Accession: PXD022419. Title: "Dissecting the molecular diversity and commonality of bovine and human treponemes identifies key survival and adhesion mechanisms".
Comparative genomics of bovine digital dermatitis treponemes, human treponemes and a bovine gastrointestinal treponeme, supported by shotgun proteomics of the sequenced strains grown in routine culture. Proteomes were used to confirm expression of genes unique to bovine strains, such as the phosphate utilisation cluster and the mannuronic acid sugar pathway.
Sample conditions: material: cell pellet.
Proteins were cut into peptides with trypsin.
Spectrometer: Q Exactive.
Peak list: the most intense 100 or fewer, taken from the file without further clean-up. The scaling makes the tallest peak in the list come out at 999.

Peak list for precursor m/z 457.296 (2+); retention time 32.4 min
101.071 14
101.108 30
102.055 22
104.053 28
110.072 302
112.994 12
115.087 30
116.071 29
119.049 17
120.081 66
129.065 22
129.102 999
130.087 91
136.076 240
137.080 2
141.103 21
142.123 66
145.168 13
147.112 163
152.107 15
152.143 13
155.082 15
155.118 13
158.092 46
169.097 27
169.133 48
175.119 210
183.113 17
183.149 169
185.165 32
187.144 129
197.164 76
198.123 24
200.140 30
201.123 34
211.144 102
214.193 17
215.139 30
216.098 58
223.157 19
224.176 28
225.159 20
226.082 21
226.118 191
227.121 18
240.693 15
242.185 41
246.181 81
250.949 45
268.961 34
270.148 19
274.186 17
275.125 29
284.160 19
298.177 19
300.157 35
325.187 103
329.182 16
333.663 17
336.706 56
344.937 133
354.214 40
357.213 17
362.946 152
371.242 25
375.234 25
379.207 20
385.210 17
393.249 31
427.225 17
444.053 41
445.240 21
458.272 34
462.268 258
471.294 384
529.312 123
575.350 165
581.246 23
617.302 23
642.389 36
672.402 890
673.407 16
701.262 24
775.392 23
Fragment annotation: 175.119 y1 | 375.234 y3 | 462.268 y4 | 575.350 y5 | 672.402 y6 | 336.706 y6^2 | 393.249 y7^2 | 242.185 b2 | 158.092 y1-17 | 445.240 y4-17 | 224.176 b2-18 | 225.159 b2-17 | 101.108 a1 | 214.193 a2 | 298.177 internal-PIS | 385.210 internal-PISS | 673.407 y6 M+1
ID: KLPISSIR (prob. 99%)
Mods: none; Chemical formula: C41H76N12O11; Matched intensity: 28%; Backbone bonds with an ion: 6 of 7; Source protein: NAD-dependent epimerase/dehydratase family protein (gne, A0A0B7GSC4); Residues: 272-279; Precursor neutral mass: 912.577 Da; Residues whose order the peaks leave open: S6-I7